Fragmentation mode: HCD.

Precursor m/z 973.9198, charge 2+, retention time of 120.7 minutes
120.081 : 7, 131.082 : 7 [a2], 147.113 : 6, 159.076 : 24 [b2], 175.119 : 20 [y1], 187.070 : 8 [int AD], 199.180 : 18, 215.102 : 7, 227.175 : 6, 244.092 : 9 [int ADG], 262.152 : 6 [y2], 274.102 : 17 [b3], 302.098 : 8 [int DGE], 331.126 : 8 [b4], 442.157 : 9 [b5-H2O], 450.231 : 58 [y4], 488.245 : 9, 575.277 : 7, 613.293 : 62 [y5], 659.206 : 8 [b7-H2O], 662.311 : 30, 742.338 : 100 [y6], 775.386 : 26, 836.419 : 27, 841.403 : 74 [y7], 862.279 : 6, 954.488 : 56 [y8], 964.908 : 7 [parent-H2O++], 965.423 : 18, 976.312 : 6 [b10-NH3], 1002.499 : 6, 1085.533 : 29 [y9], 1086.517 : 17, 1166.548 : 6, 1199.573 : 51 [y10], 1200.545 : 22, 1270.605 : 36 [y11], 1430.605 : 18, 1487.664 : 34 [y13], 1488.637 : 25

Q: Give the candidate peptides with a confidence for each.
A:
1. SADGEGC[+57.0215]ANMLVEYSTSR (prob. 99%)

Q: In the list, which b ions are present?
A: b2, b3 and b4.

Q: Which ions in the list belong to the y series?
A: y1, y2, y4, y5, y6, y7, y8, y9, y10, y11 and y13.

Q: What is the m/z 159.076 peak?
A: The peak at m/z 159.076 is assigned to b2, which represents the first 2 residues (SA), charge 1+.